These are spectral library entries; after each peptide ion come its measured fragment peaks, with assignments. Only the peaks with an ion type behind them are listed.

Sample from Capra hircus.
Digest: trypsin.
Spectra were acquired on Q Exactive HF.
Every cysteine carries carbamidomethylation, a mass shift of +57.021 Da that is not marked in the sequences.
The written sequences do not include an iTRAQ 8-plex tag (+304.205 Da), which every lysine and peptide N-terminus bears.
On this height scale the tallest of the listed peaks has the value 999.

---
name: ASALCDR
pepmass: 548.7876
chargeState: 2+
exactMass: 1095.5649
peakList:
  112.088: 213  # immonium R-NH3
  133.044: 210  # immonium C(cam)
  158.093: 182  # y1-NH3+
  175.119: 999  # y1+
  276.064: 110  # int. CD
  376.246: 288  # b1+
  433.152: 282  # y3-NH3+
  450.174: 162  # y3+
  463.283: 115  # b2+
  534.318: 272  # b3+
  563.262: 113  # y4+
  634.296: 116  # y5+
  647.401: 117  # b4+
  721.333: 394  # y6+
ID confidence: 98%